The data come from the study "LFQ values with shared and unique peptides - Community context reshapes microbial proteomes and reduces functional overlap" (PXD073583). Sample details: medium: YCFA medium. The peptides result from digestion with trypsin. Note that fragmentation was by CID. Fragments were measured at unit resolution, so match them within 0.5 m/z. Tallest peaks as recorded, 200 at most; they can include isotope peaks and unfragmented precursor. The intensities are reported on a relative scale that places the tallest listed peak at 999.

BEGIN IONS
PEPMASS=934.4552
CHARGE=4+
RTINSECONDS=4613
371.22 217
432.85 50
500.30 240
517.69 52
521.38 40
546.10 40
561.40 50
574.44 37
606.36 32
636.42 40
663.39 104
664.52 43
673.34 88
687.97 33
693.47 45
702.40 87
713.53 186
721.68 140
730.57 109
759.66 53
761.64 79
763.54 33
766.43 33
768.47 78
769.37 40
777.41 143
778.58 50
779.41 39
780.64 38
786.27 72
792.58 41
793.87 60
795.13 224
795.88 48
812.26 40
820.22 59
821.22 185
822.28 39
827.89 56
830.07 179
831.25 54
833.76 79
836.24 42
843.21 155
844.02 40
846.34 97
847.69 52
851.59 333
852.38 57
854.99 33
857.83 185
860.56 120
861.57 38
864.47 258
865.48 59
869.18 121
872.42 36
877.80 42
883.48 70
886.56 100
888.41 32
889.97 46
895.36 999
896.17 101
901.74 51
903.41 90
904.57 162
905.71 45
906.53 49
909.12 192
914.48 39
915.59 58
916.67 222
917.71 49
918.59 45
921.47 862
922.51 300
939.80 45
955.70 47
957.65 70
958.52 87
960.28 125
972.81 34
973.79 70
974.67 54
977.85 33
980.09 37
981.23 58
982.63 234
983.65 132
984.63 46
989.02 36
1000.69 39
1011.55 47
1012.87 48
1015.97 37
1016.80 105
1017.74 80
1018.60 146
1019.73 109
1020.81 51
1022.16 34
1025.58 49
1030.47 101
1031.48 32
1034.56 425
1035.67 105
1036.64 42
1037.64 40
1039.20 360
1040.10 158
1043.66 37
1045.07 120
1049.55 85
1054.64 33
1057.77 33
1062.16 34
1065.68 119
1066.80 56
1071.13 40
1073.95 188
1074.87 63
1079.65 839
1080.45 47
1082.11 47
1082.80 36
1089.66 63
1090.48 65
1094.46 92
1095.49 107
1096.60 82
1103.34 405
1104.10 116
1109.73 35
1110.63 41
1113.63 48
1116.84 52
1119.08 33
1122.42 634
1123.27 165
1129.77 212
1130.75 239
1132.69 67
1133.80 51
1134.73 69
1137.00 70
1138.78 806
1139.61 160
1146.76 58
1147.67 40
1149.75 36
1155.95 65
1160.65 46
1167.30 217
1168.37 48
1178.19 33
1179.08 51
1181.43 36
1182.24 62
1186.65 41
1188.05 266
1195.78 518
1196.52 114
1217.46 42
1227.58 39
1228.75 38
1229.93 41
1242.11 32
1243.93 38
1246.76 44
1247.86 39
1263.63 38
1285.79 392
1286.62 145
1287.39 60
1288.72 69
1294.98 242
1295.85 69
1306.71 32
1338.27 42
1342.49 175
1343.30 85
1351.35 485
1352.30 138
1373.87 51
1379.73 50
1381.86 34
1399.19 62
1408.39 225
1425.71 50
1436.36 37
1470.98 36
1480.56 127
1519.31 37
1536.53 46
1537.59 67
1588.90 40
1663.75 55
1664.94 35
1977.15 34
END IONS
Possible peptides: {"AEGAYLYDKDGNQYIDFLQAGGPTILGSNYEPVR": 0.99}
Modifications: none | Formula: C168H248N42O55 | Monoisotopic mass: 3733.7900 Da | Share of listed intensity explained: 40% | Backbone bonds with an ion: 21 of 33 | Species: Butyrivibrio fibrisolvens | Observed mass: 3733.792 Da | Residues the ladder does not order: A1-Y7, D10-Q13, P23-T24, P32-R34
Fragment ions:
y3+: 371.22
y4+: 500.30
y5+: 663.39
y5+ 13C: 664.52
y12++: 673.34
b13++: 713.53
y14++: 730.57
b7+: 768.47
b7+ 13C: 769.37
y6+: 777.41
y6+ 13C: 778.58
b14++: 795.13
y16++: 830.07
y7-H2O+: 846.34
b15++: 851.59
y7+: 864.47
b8+: 883.48
y17++: 886.56
y8-H2O+: 903.41
b16++: 909.12
y8+: 921.47
y8+ 13C: 922.51
y18++: 960.28
b17++: 982.63
b9+: 1011.55
b18-NH3++ or b18-H2O++: 1030.47
y9+: 1034.56
y9+ 13C: 1035.67
b18++: 1039.20
y20++: 1073.95
b19++: 1103.34
b20++: 1138.78
b21++: 1167.30
b22++: 1195.78
b24-H2O++: 1285.79
b24++: 1294.98
b25++: 1351.35
b13+: 1425.71